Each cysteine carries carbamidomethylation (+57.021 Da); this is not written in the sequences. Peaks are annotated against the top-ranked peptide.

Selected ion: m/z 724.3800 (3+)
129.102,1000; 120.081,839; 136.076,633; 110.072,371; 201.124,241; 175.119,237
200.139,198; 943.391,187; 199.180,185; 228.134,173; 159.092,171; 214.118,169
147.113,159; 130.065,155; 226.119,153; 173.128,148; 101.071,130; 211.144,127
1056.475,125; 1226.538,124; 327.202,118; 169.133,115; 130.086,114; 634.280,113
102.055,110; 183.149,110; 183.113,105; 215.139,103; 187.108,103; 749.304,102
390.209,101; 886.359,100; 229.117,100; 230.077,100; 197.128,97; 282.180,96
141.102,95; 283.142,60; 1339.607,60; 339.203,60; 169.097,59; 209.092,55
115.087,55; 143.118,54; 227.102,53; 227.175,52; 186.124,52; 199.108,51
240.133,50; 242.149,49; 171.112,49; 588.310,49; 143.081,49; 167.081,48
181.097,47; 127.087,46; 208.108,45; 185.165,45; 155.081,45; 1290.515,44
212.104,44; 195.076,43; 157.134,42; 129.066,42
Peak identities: 175.119: y1 +R | 390.209: y3 +NT | 634.280: y5 +ED | 749.304: y6 +D | 886.359: y7 +H | 943.391: y8 +G | 1056.475: y9 +L | 1290.515: y11 +SM[Oxidation] | 1226.538: y11-CH4SO | 226.119: b2-NH3 | 339.203: b3-NH3 | 102.055: immonium E | 110.072: immonium H
Match: KNIVSLLLSM[Oxidation]LGHDEDNTR
Confidence: fairly high
Mods: oxidation on M10
Chemical formula: C91H155N27O32S
Calculated mass: 2170.1052 Da
Precursor mass error: +6.0 ppm
Share of listed intensity explained: 21%
Backbone bonds with an ion: 8 of 18
Protein: Stalled ribosome sensor GCN1 (GCN1, Q92616)
Taxon: Homo sapiens
Measured neutral mass: 2170.118 Da

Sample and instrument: Material from Homo sapiens was analysed. Sample conditions: material: primary fibroblasts; treatment: interleukin 1-beta; extract: cytoplasmic fraction; method: Q Exactive, data-dependent, label-free. Digestion: trypsin. Fragmentation was carried out by HCD.